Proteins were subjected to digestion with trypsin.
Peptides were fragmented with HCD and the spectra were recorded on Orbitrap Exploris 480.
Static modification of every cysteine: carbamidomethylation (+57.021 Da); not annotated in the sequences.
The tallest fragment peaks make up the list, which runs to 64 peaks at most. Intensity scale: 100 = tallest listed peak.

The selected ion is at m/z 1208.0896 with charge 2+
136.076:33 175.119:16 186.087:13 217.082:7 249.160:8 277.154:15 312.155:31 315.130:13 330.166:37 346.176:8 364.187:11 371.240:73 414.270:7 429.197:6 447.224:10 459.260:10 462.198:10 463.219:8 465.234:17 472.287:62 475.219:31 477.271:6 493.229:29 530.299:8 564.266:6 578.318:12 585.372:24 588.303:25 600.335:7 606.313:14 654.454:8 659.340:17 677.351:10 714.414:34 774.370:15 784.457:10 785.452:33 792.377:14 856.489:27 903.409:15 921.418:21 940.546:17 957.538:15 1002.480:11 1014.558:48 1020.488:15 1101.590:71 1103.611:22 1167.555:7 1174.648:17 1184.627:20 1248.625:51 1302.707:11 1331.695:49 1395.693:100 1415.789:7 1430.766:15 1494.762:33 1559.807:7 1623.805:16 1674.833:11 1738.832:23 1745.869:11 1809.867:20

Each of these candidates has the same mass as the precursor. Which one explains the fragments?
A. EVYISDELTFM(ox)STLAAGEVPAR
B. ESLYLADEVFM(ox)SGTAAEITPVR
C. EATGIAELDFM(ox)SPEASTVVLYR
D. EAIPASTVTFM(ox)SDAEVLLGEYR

Answer: B (ESLYLADEVFM(ox)SGTAAEITPVR).

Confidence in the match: 99%
Peak annotations: 175.119 y1, 371.240 y3, 472.287 y4, 585.372 y5, 714.414 y6, 785.452 y7, 856.489 y8, 957.538 y9, 1014.558 y10, 1101.590 y11, 1248.625 y12, 1395.693 y13, 1494.762 y14, 1623.805 y15, 1738.832 y16, 1809.867 y17, 217.082 b2, 330.166 b3, 493.229 b4, 606.313 b5, 677.351 b6, 792.377 b7, 921.418 b8, 1020.488 b9, 1167.555 b10, 1184.627 y12-CH4SO, 1331.695 y13-CH4SO, 1430.766 y14-CH4SO, 1559.807 y15-CH4SO, 1674.833 y16-CH4SO, 1745.869 y17-CH4SO, 312.155 b3-H2O, 475.219 b4-H2O, 588.303 b5-H2O, 659.340 b6-H2O, 774.370 b7-H2O, 903.409 b8-H2O, 1002.480 b9-H2O, 465.234 a4, 578.318 a5, 249.160 internal LY-CO, 277.154 internal LY, 346.176 internal SLY-H2O, 364.187 internal SLY, 429.197 internal LADE, 463.219 internal YLAD, 477.271 internal SLYL, 136.076 imm. Y